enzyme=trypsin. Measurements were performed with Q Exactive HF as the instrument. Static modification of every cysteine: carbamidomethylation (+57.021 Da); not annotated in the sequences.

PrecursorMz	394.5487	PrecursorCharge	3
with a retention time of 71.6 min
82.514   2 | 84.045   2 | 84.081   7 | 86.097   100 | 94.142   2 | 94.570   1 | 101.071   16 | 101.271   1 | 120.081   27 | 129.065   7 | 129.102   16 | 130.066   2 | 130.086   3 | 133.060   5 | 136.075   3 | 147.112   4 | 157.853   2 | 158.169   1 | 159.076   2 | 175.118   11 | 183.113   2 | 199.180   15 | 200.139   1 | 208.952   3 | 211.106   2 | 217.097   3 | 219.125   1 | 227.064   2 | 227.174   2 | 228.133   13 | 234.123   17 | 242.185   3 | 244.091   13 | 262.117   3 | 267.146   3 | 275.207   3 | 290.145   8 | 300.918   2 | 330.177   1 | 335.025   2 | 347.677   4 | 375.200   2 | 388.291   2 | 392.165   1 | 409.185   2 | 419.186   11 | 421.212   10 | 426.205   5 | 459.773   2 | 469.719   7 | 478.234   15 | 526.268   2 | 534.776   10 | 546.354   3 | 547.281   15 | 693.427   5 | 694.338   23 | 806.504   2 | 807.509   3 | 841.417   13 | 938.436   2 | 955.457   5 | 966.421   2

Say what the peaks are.
84.045 (E-H2O immonium), 84.081 (K-NH3 immonium), 86.097 (L/I immonium), 120.081 (F immonium), 175.118 (y1), 199.180 (a2), 200.139 (int. IN-CO), 227.174 (b2), 228.133 (int. IN), 234.123 (int. NF-CO), 262.117 (int. NF), 290.145 (y2), 347.677 (y5²⁺), 375.200 (int. INF), 409.185 (int. NFF), 419.186 (y3), 421.212 (y6²⁺), 469.719 (y7-NH3²⁺), 478.234 (y7²⁺), 526.268 (y8-NH3²⁺), 534.776 (y8²⁺), 547.281 (y4), 841.417 (y6), 938.436 (y7-NH3), 955.457 (y7)

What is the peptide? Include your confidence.
IINFFKEDR
Conf.: 99%
Not ruled out: none close
Likely also present: GADQIFSALKK/3 at m/z 393.22, with 129.065 (b2), 147.112 (y1), 244.091 (b3), 275.207 (y2), 388.291 (y3), 693.427 (y6), 806.504 (y7)